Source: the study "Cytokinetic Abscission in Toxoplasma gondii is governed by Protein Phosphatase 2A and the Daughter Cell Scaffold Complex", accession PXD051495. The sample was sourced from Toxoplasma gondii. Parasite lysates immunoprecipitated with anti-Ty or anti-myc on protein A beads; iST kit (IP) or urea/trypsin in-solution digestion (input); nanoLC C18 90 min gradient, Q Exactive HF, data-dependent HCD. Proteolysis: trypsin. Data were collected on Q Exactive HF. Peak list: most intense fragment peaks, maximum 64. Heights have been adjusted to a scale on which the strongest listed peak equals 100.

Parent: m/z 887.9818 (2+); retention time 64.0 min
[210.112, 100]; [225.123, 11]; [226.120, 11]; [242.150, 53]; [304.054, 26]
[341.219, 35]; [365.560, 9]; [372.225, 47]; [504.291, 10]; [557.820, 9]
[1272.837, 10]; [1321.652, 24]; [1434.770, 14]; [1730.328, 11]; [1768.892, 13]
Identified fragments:
mz,ion
225.123,b2-NH3
226.120,PQ internal
242.150,b2
341.219,b3
372.225,y3
Putative IDs: {"LQVIDETASAVYLPQK": "90%"}
Theoretical neutral mass: 1773.9513 Da | Precursor error: -1.2 ppm | Bonds covered: 3 of 15